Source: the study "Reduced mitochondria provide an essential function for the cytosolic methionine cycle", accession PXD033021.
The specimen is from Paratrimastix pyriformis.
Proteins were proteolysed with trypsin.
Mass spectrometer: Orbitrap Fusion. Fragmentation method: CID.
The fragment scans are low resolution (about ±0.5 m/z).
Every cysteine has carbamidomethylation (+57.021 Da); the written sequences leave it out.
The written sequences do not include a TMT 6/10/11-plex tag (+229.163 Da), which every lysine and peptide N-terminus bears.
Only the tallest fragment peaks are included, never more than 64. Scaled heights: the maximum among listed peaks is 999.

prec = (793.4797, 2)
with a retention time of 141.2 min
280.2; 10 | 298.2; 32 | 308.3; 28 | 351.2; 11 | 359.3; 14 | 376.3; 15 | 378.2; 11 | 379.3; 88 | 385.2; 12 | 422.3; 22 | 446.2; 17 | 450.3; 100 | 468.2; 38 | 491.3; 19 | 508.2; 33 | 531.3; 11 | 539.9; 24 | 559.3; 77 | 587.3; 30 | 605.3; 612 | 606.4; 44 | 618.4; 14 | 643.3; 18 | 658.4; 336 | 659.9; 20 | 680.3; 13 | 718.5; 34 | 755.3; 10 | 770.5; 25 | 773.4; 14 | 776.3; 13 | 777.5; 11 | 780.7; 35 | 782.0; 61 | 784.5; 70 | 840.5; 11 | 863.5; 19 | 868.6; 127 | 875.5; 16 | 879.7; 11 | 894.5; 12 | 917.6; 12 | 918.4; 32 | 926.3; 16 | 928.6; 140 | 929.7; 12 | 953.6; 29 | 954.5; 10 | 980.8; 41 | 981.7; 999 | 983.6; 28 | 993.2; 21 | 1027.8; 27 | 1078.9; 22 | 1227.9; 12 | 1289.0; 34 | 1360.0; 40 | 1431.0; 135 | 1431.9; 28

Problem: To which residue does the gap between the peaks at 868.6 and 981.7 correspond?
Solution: The distance between the peaks is 113.1, which fits the residue mass of leucine or isoleucine (L/I), 113.1.

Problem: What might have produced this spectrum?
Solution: ESIVPLLPPIAAH (0.99)

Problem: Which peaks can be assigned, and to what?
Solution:
981.7,b7
605.3,y6
658.4,b4
928.6,y9
1431.0,b12
868.6,b6
559.3,b3
784.5,parent-18^2
606.4,y6 iso1
1360.0,b11
1289.0,b10
718.5,y7
508.2,y5
298.2,y3
587.3,y6-18
953.6,a7
1431.9,b12 iso1
1027.8,y10
1078.9,b8
929.7,y9 iso1

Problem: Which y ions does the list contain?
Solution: y3, y5, y6, y7, y9 and y10.

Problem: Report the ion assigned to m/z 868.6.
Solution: The ion b6 gives the peak at m/z 868.6; it corresponds to the first 6 residues (ESIVPL), charge 1+.

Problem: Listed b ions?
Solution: b3, b4, b6, b7, b8, b10, b11 and b12.